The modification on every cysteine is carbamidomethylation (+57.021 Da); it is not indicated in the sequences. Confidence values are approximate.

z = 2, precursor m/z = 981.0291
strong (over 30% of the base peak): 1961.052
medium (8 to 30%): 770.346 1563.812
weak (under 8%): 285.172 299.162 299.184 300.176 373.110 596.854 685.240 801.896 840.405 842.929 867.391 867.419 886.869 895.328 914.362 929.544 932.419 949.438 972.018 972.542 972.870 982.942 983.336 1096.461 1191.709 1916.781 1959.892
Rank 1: LQGVPCDPPPKVENAIVK
Reliability: weak, 60%
Neutral mass: 1960.044 Da
Peak assignments: 1191.71 y11, 1563.81 y14 +PCD, 770.35 b7, 867.39 b8 +P, 801.90 b15++, 972.02 p-H2O++, 1961.05 p

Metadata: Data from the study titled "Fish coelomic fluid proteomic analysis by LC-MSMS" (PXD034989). Proteins were proteolysed with trypsin. The experiment used timsTOF Pro as its mass spectrometer.